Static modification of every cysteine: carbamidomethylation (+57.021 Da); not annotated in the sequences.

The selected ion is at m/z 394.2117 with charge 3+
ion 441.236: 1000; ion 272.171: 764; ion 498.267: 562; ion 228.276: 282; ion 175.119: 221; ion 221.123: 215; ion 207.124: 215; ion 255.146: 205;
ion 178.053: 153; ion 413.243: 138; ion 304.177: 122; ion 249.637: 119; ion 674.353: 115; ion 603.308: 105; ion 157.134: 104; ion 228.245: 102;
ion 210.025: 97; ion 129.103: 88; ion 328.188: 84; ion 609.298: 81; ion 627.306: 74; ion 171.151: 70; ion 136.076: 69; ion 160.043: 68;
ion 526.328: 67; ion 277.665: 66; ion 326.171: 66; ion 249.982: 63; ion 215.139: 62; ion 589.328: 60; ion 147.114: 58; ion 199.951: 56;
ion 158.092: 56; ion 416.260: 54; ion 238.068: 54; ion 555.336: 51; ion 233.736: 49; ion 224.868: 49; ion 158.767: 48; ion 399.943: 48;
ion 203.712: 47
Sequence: RFHIEPEPR, probability 99%
Calculated monoisotopic mass: 1179.6149 Da
Matched intensity: 60%
Measured neutral mass: 1179.613 Da
Order not fixed by the main ion series: R1-F2, P6-E7
Peak annotations:
y1+ 175.119
y2+ 272.171
y4+ 498.267
y4++ 249.637
y5+ 627.306
b2+ 304.177
b3+ 441.236
b3++ 221.123
b4++ 277.665
y1-NH3+ 158.092
y2-NH3+ 255.146
y5-H2O+ 609.298
a3+ 413.243

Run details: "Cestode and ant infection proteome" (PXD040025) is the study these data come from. Organism of origin: Temnothorax nylanderi. The protein sample was treated with trypsin for digestion. For these measurements the instrument was Q Exactive HF and fragmentation was done by HCD.